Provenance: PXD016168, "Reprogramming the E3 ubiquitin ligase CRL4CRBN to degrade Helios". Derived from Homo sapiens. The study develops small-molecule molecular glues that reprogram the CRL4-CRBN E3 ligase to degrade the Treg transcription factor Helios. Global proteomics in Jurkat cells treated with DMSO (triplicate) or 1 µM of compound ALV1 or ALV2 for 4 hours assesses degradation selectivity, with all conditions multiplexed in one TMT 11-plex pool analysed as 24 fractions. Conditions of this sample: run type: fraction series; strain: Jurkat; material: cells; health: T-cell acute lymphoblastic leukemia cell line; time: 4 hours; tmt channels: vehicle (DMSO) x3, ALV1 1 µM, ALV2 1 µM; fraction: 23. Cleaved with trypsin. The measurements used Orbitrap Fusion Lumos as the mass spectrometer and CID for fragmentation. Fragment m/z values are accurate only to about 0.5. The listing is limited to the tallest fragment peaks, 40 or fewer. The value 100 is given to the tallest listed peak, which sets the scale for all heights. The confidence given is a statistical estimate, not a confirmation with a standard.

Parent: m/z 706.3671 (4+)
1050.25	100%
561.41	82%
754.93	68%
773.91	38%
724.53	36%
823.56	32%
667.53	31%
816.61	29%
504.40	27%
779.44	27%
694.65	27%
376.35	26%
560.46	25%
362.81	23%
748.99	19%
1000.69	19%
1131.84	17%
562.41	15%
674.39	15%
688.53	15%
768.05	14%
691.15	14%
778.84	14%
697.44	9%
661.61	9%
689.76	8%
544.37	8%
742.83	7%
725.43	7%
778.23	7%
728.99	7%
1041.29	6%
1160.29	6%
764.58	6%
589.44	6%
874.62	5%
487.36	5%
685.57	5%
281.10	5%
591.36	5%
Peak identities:
376.35: y1
504.40: y2
561.41: y3
281.10: y3^2+
724.53: y4
362.81: y4^2+
823.56: y5
589.44: y9^2+
674.39: y15^3+
874.62: y21^3+
1000.69: b18^2+
667.53: b18^3+
1050.25: b19^2+
1131.84: b20^2+
754.93: b20^3+
1160.29: b21^2+
773.91: b21^3+
816.61: b22^3+
487.36: y2-NH3
544.37: y3-NH3
1041.29: b19-H2O^2+
768.05: y10^2+ or b21-H2O^3+
562.41: y3 isotope
725.43: y4 isotope
Shortlist:
1. NSSYVHGGLDSNGK[+229.1629]PADAVYGQK[+229.1629] (90%)
Explained intensity: 75% | Bonds covered: 8 of 22 | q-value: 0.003 | Protein: Ras GTPase-activating protein-binding protein 1 (G3BP1, Q13283) | Protein positions: 37-59 | Taxon: Homo sapiens | Residues whose order the peaks leave open: N1-S2, S3-G8, L9-K14, P15-A18